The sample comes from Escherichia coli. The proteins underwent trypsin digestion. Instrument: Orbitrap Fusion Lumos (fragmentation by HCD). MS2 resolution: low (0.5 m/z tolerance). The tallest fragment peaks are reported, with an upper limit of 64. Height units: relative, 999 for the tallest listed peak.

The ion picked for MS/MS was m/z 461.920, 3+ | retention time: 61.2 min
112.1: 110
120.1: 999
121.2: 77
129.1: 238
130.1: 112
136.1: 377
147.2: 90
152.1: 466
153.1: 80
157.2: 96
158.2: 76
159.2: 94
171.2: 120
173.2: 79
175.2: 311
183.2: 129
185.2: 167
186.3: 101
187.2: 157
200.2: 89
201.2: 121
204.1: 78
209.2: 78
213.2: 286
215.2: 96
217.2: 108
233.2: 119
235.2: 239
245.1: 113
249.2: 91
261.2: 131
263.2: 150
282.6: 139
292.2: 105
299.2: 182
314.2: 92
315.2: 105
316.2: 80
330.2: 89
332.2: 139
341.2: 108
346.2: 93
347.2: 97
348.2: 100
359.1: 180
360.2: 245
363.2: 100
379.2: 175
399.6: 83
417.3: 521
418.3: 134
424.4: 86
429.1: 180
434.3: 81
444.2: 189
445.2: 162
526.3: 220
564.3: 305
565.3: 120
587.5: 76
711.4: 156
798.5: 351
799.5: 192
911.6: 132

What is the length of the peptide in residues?
A total of 12 residues.

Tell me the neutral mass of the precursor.
By the relation M = (m/z − 1.00728) × 3, M is 1382.738 Da.

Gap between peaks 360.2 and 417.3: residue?
Gap: 57.1 | Match: glycine (G) | Residue mass: 57.0

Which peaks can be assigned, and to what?
y1 +R (175.2), y2^2 +K (152.1), y3 +G (360.2), y4 +G (417.3), y4^2 (209.2), y5 +F (564.3), y5^2 (282.6), y6 +F (711.4), y7 +S (798.5), y8 +L (911.6), y10^2 +DF (587.5), y1-H2O (157.2), a2 (183.2), imm. F (120.1), y4+i (418.3), y5+i (565.3), y7+i (799.5)

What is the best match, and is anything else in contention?
LPDFLSFFGGKR
Match probability: 0.99

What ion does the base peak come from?
What appears at m/z 120.1 is imm. F, namely the immonium ion of phenylalanine.

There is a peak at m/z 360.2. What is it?
At m/z 360.2: y3, corresponding to the last 3 residues (GKR), charge 1+.

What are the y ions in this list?
y1, y2, y3, y4, y5, y6, y7, y8 and y10.